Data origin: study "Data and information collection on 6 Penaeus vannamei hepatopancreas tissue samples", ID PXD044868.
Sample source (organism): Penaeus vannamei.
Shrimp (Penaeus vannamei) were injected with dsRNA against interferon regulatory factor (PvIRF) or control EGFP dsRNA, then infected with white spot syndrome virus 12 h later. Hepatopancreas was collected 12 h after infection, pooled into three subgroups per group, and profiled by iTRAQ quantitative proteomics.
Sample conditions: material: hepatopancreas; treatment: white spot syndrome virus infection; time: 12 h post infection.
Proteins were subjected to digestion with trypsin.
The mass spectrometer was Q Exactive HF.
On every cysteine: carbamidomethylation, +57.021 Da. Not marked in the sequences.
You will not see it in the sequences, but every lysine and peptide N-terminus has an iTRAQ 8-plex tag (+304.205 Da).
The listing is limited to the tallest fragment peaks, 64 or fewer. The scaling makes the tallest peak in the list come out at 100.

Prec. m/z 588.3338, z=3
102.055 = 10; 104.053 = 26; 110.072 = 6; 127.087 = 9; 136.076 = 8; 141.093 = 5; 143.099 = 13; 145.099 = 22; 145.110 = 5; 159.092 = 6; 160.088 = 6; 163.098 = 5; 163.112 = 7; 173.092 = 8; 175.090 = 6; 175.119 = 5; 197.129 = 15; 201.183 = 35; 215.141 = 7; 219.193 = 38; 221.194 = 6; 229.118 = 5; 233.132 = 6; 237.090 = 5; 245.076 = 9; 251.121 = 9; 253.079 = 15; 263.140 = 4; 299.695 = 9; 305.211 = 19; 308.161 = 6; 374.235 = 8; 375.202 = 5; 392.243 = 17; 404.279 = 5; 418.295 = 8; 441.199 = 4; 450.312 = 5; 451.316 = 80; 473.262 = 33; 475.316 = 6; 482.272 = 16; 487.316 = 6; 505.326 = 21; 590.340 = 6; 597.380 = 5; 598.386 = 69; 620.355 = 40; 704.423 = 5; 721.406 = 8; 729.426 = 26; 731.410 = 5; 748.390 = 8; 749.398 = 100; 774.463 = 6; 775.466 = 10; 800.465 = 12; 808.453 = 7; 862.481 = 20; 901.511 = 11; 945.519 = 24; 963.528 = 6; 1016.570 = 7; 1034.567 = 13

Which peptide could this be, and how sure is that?
SIDEITAMFK (confidence 0.99)

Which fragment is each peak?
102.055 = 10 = immonium E; 104.053 = 26 = immonium M; 110.072 = 6 = ?; 127.087 = 9 = ?; 136.076 = 8 = ?; 141.093 = 5 = ?; 143.099 = 13 = ?; 145.099 = 22 = ?; 145.110 = 5 = ?; 159.092 = 6 = ?; 160.088 = 6 = ?; 163.098 = 5 = ?; 163.112 = 7 = ?; 173.092 = 8 = internal TA; 175.090 = 6 = ?; 175.119 = 5 = ?; 197.129 = 15 = internal IT-18; 201.183 = 35 = ?; 215.141 = 7 = internal IT; 219.193 = 38 = ?; 221.194 = 6 = ?; 229.118 = 5 = internal ID; 233.132 = 6 = ?; 237.090 = 5 = ?; 245.076 = 9 = internal DE; 251.121 = 9 = ?; 253.079 = 15 = ?; 263.140 = 4 = ?; 299.695 = 9 = y2^2; 305.211 = 19 = whole tag; 308.161 = 6 = ?; 374.235 = 8 = ?; 375.202 = 5 = ?; 392.243 = 17 = b1; 404.279 = 5 = ?; 418.295 = 8 = ?; 441.199 = 4 = ?; 450.312 = 5 = ?; 451.316 = 80 = y1; 473.262 = 33 = ?; 475.316 = 6 = ?; 482.272 = 16 = ?; 487.316 = 6 = b2-18; 505.326 = 21 = b2; 590.340 = 6 = ?; 597.380 = 5 = ?; 598.386 = 69 = y2; 620.355 = 40 = b3; 704.423 = 5 = ?; 721.406 = 8 = a4; 729.426 = 26 = y3; 731.410 = 5 = ?; 748.390 = 8 = ?; 749.398 = 100 = b4; 774.463 = 6 = ?; 775.466 = 10 = ?; 800.465 = 12 = y4; 808.453 = 7 = ?; 862.481 = 20 = b5; 901.511 = 11 = y5; 945.519 = 24 = b6-18; 963.528 = 6 = b6; 1016.570 = 7 = ?; 1034.567 = 13 = b7

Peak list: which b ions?
b1, b2, b3, b4, b5, b6 and b7.

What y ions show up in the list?
y1, y2, y3, y4 and y5.